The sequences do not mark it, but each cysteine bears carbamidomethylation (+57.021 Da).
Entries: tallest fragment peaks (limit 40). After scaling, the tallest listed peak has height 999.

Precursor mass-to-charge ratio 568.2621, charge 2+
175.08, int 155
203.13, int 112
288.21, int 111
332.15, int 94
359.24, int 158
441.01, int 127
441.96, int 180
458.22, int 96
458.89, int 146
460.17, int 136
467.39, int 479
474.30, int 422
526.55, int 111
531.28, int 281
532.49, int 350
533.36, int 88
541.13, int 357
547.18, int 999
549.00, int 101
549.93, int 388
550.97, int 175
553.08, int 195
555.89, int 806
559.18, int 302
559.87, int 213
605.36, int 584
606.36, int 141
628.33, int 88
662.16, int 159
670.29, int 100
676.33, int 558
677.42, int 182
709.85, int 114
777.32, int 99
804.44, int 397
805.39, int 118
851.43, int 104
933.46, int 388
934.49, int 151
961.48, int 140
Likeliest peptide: AMEQAMDALR
Probability: 99%
Alternatives: none close
Mods: none
Cleavages seen: 8 of 9
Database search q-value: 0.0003
Source protein: ABC transporter domain-containing protein (CHLRE_07g335400v5, A8JCJ9)
Residues: 234-243
Protein's organism: Chlamydomonas reinhardtii
Order taken from the database: A1-M2
Fragment assignments: 288.21 y(2); 359.24 y(3); 474.30 y(4); 605.36 y(5); 676.33 y(6); 804.44 y(7); 933.46 y(8); 467.39 y(8)^2+; 203.13 b(2); 332.15 b(3); 460.17 b(4); 531.28 b(5); 662.16 b(6); 777.32 b(7); 961.48 b(9); 175.08 a(2) or y(1); 559.18 prec-H2O^2+; 606.36 y(5) isotope; 677.42 y(6) isotope; 805.39 y(7) isotope; 934.49 y(8) isotope

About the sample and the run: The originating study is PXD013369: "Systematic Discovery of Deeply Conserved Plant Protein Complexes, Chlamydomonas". The sample was obtained from Chlamydomonas reinhardtii. Experimental condition: run type: fraction series; strain: UTEX 2337 (cell wall-less); material: whole cells; extract: nuclear extract (CelLytic PN kit); method: size exclusion fractionation (BioSep-SEC-s4000), Orbitrap Fusion; fraction: 34. The protein sample was treated with trypsin for digestion. Fragments were measured at unit resolution, so match them within 0.5 m/z.